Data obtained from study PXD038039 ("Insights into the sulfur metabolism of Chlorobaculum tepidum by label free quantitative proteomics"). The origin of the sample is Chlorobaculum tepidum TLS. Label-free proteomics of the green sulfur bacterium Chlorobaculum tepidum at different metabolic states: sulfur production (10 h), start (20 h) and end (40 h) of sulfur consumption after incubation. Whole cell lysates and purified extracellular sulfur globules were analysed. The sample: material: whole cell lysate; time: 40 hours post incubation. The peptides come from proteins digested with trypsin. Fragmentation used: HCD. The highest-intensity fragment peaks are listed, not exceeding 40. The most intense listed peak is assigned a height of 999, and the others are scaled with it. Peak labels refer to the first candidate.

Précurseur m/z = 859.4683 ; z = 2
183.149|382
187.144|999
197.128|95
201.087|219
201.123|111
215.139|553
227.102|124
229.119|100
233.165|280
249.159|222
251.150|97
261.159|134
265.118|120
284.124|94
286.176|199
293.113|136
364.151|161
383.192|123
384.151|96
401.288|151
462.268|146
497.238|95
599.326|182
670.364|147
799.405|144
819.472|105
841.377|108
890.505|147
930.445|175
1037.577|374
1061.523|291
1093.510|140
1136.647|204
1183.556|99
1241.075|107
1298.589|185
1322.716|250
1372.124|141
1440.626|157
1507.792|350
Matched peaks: 401.29 y3+ | 819.47 y7+ | 890.51 y8+ | 1037.58 y9+ | 1136.65 y10+ | 1322.72 y12+ | 1507.79 y14+ | 183.15 a2+
Leading candidate: PIGQGEVFAGFVDLIR
Estimated confidence: highly likely
Mods: none
Chemical formula: C80H124N20O22
Precursor error: +1.2 ppm
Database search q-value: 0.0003
Taxon: Chlorobaculum tepidum
Neutral mass: 1716.922 Da
Peptide ends: one end was not made by the enzyme